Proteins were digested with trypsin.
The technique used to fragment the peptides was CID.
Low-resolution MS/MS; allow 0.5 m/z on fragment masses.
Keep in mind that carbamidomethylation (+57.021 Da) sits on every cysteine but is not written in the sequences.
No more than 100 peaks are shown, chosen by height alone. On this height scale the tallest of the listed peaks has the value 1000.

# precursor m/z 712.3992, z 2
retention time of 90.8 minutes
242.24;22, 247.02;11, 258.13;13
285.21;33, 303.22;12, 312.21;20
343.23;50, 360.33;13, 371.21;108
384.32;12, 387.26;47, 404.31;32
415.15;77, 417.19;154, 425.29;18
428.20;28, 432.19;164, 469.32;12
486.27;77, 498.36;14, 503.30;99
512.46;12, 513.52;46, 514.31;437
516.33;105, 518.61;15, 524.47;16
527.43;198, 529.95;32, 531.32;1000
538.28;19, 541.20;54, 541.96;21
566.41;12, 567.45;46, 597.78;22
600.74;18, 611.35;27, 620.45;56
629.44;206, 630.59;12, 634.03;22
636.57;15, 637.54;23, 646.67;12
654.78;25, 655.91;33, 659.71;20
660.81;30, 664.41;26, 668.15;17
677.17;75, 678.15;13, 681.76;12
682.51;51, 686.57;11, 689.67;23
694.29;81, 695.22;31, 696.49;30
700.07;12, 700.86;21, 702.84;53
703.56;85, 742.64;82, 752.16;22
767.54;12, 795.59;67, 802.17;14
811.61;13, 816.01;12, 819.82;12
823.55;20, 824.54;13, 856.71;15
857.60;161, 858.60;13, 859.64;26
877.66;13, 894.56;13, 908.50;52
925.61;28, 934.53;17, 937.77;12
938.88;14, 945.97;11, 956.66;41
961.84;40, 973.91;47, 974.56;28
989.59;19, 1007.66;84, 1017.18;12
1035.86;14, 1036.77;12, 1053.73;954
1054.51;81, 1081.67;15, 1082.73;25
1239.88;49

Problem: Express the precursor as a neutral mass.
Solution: First m/z − 1.00728, then × 2: 1422.784 Da.

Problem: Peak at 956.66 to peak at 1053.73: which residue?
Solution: Measured gap 97.07 versus residue mass 97.05: a match to proline (P).

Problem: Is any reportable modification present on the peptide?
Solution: No, there is none to report.

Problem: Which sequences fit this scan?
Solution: LAGEPVDILVNQR, probability 99%

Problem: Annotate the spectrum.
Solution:
  242.24 b3
  285.21 y2-H2O
  343.23 a4
  371.21 b4
  417.19 y3
  516.33 y4
  527.43 y9 2+
  567.45 b6
  620.45 y11 2+
  629.44 y5
  630.59 y5 M+1
  655.91 y12 2+
  664.41 b7-H2O
  682.51 b7
  703.56 prec-H2O 2+
  742.64 y6
  795.59 b8
  857.60 y7
  858.60 y7 M+1
  908.50 b9
  956.66 y8
  1007.66 b10
  1053.73 y9
  1239.88 y11

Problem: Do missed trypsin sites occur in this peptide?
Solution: It has none.

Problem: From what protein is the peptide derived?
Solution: Flagellar motor switch phosphatase FliY (fliY, P24073), residues 334 to 346.

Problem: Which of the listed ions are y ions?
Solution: y3, y4, y5, y6, y7, y8, y9, y11 and y12.